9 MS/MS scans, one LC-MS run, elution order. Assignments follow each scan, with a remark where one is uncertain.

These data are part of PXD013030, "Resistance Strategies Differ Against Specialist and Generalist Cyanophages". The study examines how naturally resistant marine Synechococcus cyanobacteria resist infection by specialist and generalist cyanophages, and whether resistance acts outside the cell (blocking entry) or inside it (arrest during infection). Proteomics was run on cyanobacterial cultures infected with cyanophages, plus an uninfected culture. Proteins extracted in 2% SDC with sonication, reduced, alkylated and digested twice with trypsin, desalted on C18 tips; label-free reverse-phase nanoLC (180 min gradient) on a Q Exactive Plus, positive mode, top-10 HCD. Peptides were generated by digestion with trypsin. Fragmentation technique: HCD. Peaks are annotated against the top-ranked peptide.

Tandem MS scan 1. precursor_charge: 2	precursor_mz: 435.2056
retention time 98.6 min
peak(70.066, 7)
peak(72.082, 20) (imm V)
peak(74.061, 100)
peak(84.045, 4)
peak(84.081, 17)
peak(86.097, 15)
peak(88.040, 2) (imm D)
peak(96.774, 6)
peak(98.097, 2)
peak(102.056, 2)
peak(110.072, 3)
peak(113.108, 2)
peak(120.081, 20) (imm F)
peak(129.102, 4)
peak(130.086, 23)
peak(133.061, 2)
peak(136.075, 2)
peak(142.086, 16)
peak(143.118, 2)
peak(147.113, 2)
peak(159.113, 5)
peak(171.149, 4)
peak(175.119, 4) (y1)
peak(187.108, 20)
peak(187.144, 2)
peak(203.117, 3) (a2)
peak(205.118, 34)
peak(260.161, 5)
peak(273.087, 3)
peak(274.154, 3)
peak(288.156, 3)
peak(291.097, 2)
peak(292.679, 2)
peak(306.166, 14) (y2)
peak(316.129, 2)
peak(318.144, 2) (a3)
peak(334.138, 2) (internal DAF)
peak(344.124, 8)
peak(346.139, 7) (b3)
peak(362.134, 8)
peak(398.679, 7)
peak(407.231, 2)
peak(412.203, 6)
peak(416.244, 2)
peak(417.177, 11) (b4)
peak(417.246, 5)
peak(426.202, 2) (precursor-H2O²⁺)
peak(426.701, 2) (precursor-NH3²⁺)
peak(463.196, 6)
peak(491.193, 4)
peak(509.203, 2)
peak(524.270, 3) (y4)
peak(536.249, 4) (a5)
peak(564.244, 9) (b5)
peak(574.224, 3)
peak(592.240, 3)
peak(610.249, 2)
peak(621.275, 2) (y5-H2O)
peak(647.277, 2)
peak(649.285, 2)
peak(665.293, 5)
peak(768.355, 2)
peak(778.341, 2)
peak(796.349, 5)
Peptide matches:
#1 VMDAFMR (confidence 0.60)
#2 something else (confidence 0.40)
Precursor neutral mass: 868.397 Da

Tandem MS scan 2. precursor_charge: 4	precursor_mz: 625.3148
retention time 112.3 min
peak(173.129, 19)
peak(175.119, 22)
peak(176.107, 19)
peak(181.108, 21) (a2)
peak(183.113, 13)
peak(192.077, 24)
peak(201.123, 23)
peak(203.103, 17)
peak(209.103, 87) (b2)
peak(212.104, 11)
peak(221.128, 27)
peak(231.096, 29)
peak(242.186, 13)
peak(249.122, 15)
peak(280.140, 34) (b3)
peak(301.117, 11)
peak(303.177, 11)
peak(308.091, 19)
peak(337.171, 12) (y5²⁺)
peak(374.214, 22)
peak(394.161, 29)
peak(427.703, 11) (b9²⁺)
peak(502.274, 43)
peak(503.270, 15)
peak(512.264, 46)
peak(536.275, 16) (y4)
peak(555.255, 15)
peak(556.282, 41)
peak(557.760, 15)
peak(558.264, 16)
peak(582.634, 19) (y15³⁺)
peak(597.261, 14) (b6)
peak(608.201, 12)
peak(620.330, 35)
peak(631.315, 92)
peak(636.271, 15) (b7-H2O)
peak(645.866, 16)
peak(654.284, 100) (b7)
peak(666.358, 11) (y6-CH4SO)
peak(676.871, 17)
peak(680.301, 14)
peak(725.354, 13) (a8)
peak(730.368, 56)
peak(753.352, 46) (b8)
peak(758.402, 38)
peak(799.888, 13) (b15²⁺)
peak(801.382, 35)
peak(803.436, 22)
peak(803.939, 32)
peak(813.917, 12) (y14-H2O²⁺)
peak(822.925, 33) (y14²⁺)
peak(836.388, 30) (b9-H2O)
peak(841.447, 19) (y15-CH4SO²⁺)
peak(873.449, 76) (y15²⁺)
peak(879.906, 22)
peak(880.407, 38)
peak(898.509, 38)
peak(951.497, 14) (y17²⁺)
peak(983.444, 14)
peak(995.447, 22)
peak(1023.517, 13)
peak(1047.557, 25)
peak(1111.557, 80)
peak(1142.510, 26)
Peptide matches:
#1 AHASTEGVTK(+58.01)FLNPSVAGHLM(+15.99)EK (confidence 0.55)
#2 something else (confidence 0.45)
Precursor neutral mass: 2497.230 Da

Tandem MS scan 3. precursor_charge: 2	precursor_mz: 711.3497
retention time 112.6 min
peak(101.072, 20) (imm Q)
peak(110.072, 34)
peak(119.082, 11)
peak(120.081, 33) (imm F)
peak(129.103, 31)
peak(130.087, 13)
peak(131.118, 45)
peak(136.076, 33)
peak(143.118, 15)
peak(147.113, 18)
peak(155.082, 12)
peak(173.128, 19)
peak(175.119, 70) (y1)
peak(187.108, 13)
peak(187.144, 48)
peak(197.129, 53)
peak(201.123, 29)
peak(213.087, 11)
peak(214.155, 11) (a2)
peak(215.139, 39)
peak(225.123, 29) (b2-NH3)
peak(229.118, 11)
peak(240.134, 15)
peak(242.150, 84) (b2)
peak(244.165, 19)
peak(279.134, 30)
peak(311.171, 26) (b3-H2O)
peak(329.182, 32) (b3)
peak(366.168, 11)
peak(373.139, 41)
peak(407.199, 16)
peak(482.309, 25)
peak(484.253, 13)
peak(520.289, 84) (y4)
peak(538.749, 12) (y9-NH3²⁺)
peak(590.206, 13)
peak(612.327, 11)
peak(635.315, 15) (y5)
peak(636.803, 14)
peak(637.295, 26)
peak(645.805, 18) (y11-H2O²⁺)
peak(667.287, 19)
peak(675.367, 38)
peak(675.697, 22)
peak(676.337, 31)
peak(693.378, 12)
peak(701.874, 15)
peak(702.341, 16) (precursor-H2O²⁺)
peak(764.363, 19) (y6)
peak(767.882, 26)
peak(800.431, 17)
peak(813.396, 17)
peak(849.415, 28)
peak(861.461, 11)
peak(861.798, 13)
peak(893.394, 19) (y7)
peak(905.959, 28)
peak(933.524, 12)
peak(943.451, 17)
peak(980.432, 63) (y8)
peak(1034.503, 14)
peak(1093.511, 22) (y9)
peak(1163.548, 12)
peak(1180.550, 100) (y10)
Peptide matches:
#1 LQSLSEEDPTFR (confidence 0.99)
Matched intensity: 40%; Bond coverage: 8 of 11; Precursor neutral mass: 1420.685 Da

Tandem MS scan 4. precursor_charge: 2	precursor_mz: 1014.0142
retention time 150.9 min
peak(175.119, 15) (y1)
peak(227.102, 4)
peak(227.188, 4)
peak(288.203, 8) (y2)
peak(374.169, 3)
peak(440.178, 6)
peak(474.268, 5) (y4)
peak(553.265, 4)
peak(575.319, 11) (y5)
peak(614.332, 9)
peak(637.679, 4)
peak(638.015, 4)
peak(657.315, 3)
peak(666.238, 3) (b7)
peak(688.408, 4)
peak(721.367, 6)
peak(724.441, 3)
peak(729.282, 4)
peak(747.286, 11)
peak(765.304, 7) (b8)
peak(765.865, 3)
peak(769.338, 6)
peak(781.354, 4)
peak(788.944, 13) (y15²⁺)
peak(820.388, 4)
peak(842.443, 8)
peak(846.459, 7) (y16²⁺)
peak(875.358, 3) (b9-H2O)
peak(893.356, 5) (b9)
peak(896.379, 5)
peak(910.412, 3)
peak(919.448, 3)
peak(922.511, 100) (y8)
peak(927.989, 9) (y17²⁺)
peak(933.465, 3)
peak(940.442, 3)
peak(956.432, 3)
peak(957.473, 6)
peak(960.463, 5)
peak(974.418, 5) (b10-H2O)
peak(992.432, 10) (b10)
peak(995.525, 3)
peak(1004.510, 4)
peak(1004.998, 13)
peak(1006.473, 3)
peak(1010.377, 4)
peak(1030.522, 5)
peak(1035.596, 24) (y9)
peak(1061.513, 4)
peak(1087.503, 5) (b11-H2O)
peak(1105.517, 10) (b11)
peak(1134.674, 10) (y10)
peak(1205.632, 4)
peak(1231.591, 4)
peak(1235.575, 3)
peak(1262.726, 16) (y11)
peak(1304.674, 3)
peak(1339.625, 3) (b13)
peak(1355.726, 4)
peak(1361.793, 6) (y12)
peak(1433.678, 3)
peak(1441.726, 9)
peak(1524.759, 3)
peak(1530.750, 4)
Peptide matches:
#1 GDYN(+0.98)GGTVQVIPHITGEIR (confidence 0.98)
Matched intensity: 58%; Bond coverage: 13 of 18; Precursor neutral mass: 2026.014 Da

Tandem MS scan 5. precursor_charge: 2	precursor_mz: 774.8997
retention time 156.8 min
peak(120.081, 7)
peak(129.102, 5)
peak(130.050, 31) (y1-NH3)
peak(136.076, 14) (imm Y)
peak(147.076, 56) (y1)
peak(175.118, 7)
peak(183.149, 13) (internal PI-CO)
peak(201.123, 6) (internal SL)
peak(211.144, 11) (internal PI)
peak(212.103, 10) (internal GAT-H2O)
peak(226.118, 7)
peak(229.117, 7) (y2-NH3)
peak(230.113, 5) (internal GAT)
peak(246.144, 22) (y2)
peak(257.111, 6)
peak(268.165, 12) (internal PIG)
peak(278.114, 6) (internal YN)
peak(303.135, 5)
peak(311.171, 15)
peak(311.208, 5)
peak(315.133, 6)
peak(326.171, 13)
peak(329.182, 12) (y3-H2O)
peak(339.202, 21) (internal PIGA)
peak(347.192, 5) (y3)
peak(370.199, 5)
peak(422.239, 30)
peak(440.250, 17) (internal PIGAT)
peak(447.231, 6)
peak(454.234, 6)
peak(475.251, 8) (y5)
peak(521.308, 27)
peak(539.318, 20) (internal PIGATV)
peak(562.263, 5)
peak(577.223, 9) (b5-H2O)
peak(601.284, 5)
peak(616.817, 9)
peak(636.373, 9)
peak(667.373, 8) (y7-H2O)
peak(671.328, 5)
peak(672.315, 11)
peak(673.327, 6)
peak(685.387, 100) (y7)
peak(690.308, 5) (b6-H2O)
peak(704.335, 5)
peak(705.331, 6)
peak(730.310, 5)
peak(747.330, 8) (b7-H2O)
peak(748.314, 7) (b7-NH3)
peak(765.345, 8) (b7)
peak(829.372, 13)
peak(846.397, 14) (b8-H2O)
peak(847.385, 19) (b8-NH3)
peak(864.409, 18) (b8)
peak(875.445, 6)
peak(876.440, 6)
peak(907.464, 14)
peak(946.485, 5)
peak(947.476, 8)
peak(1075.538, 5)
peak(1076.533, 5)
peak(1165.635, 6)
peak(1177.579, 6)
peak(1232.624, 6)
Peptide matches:
#1 ETYNSLGVPIGATVQ (confidence 0.90)
Matched intensity: 62%; Bond coverage: 6 of 14; Precursor neutral mass: 1547.785 Da

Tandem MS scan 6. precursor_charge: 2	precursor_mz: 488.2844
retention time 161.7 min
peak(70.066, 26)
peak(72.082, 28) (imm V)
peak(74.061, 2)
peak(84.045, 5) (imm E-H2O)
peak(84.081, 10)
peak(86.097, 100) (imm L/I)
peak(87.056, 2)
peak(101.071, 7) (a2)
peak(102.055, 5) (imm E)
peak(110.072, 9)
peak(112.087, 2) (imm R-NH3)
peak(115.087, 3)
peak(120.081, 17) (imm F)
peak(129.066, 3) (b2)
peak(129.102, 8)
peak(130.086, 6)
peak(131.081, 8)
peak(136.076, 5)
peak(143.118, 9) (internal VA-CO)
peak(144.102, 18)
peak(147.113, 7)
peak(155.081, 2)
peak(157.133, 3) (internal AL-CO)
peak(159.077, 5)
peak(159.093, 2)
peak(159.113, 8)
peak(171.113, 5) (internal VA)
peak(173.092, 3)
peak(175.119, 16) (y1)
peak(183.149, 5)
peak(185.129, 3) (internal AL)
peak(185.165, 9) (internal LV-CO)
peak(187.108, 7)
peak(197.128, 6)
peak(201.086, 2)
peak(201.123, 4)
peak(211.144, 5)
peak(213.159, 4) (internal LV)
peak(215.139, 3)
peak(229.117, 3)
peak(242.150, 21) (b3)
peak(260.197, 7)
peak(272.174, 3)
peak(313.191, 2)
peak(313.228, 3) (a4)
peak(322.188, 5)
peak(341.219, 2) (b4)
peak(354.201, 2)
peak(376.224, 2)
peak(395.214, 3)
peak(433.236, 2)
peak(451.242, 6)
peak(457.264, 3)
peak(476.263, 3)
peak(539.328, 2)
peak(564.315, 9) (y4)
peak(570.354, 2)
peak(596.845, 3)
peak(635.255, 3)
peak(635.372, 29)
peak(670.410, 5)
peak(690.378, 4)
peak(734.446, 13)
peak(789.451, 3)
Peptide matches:
#1 GALVALFER (confidence 0.90)
Matched intensity: 49%; Bond coverage: 5 of 8; Precursor neutral mass: 974.554 Da

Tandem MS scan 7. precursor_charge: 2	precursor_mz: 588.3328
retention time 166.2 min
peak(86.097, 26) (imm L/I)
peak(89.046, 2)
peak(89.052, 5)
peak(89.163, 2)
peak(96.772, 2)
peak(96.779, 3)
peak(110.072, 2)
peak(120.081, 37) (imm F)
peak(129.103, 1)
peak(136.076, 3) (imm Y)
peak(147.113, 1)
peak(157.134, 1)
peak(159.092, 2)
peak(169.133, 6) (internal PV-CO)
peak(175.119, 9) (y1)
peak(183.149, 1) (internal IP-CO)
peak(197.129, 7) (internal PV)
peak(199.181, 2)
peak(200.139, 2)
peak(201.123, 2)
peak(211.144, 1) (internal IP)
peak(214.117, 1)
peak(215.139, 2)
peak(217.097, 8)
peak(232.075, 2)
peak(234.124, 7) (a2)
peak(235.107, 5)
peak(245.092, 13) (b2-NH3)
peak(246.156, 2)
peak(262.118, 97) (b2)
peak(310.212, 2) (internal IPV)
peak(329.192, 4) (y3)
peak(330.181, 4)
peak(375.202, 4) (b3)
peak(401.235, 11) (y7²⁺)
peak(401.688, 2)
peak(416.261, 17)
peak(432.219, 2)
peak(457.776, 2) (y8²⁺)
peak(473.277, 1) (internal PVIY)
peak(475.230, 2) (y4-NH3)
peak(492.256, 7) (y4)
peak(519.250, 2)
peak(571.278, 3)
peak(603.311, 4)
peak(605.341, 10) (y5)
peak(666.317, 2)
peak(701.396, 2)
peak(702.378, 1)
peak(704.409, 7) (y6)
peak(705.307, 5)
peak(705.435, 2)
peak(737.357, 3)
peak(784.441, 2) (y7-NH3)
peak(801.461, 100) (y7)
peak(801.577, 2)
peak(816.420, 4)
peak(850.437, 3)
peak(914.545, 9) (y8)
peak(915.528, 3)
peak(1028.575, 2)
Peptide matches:
#1 FNIPVIYGPR (confidence 0.99)
Matched intensity: 77%; Bond coverage: 7 of 9; Precursor neutral mass: 1174.651 Da

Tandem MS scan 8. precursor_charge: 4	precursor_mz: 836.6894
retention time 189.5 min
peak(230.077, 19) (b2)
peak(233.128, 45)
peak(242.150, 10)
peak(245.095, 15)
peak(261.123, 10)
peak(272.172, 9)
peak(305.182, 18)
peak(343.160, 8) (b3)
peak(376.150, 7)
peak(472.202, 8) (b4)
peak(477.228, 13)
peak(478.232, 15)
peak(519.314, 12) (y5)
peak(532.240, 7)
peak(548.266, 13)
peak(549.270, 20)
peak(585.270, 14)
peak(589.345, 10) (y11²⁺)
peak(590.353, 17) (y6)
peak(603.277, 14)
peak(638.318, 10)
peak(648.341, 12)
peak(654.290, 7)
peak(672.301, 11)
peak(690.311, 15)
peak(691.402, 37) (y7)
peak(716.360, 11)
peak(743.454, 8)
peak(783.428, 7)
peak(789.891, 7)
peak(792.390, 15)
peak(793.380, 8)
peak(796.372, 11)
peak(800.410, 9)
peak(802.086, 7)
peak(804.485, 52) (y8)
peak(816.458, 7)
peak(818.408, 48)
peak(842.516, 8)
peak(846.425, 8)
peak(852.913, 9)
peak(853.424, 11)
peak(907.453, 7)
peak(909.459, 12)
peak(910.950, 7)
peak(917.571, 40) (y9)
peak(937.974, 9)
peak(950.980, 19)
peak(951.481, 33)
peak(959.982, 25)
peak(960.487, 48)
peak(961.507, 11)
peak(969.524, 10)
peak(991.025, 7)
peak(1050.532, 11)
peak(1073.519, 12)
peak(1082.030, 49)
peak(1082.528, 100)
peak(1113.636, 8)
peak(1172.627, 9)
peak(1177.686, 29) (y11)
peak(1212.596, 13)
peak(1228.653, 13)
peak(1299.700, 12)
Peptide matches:
#1 DNLELGSDRGGIDGAHILSPM(+15.99)PYLLTAGTITK isolated at M+2 (confidence 0.90)
Matched intensity: 21%; Bond coverage: 9 of 31; Precursor neutral mass: 3342.728 Da (M+2 peak)

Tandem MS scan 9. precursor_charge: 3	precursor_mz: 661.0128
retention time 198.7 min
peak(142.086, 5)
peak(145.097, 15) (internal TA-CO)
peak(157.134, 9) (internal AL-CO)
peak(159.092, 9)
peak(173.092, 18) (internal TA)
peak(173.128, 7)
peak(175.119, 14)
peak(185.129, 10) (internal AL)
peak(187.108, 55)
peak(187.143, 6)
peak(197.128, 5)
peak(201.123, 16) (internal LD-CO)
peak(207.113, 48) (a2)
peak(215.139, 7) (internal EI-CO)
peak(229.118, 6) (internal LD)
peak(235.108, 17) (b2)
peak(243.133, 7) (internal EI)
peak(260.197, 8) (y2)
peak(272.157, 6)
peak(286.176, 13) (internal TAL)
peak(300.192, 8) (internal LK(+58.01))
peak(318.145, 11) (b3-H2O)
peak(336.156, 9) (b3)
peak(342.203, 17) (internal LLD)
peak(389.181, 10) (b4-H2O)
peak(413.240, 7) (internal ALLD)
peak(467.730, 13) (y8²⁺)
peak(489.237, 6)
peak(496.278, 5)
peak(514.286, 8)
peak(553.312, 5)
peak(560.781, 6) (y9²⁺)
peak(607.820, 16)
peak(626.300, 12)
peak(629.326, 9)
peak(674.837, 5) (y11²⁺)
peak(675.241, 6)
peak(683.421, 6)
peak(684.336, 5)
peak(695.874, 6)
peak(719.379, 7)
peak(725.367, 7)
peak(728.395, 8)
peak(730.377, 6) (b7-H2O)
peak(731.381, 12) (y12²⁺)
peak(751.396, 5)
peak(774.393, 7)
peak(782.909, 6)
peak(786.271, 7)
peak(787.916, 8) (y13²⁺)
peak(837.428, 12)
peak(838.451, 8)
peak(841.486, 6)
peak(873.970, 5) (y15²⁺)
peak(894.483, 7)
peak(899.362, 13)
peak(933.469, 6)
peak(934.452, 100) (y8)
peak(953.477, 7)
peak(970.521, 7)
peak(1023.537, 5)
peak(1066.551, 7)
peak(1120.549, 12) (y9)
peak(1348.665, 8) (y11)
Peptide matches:
#1 AYTALLDLK(+58.01)PGDEFEIK (confidence 0.75)
#2 something else (confidence 0.25)
Precursor neutral mass: 1980.017 Da